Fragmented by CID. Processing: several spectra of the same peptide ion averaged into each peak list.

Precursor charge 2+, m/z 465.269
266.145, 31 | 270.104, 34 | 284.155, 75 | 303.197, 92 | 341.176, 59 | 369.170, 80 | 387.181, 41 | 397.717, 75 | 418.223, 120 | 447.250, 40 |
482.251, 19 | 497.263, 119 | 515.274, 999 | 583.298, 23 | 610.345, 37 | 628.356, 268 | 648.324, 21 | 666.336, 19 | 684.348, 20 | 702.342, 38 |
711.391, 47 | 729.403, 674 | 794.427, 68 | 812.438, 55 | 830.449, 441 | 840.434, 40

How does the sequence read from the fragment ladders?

The precursor, m/z 465.269 with charge state 2+, has neutral mass 928.523 Da.

The y series is read from the C-terminus and starts from water plus a proton (19.018):
y? 303.197: +284.179 = a gap, perhaps K + R, or Q + R
y? 418.223: +115.026 = possibly D
y? 515.274: +97.051 = P
y? 628.356: +113.082 = L/I
y? 729.403: +101.047 = T
y? 830.449: +101.046 = T
Taking the last y ion from MH+ leaves 99.08 = V

That gives VTTLP[gap 115.026][gap 284.179]; these steps do not settle the rest. L stands for leucine or isoleucine, which have the same mass.

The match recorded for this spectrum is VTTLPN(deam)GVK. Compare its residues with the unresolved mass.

The gap of 115.026 is N(deam), calculated 115.027.
The gap of 284.179 is GVK, calculated 284.185.
The peptide's calculated mass is 928.523 Da.

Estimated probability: 0.99
What each peak is:
  270.10 int. PN(deam)G
  284.16 b3-H2O
  303.20 y3
  369.17 int. PN(deam)GV
  418.22 y4
  515.27 y5
  628.36 y6
  666.34 b7-H2O
  684.35 b7
  711.39 y7-H2O
  729.40 y7
  812.44 y8-H2O
  830.45 y8